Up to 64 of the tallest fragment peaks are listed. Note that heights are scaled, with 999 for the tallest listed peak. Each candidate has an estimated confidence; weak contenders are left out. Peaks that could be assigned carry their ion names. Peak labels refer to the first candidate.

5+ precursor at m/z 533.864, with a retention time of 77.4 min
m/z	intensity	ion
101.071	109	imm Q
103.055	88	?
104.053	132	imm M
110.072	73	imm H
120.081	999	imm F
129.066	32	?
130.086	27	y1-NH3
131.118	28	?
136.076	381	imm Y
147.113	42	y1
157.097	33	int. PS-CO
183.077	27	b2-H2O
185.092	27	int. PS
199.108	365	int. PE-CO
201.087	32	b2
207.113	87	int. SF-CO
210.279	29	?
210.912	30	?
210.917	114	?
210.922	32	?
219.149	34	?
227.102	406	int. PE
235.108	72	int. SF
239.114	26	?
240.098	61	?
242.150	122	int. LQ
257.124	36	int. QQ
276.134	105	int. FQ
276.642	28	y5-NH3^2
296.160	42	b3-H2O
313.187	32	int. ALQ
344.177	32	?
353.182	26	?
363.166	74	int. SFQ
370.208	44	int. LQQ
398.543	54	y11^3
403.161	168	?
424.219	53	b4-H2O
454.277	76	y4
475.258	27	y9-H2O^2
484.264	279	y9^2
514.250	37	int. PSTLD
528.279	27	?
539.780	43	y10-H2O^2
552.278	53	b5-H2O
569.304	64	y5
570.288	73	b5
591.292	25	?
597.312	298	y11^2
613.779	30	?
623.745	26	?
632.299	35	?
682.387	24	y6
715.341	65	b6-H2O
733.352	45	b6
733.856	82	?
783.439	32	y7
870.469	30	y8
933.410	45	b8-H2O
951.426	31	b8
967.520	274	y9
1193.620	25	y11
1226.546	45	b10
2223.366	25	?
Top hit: EALQQYMSFQFVPEPSTLDAHVK
Match confidence: very strong, 99%
Mods: none
Molecular formula: C121H181N29O37S
Intensity explained: 84%
Protein match: Asparagine synthetase [glutamine-hydrolyzing] 1 (asnB, P54420)
Protein's organism: Bacillus subtilis
Residues the ladder does not order: E1-A2, L3-Q5, M7-S8, F9-Q10, F11-V12, P13-E14, A20-V22

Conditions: The sample is from Bacillus subtilis subsp. subtilis str. 168. In-cell DSSO crosslinking, lysis, insoluble debris fraction, tryptic digestion, SCX enrichment/fractionation then peptide SEC; LC-MS/MS on Q Exactive HF with Ultimate 3000 UHPLC. Conditions of this sample: strain: 168; material: cell debris (insoluble fraction); treatment: in-cell crosslinking with DSSO; fraction: SCX 2, SEC 7. The digestion used trypsin. Instrument for these spectra: Q Exactive HF.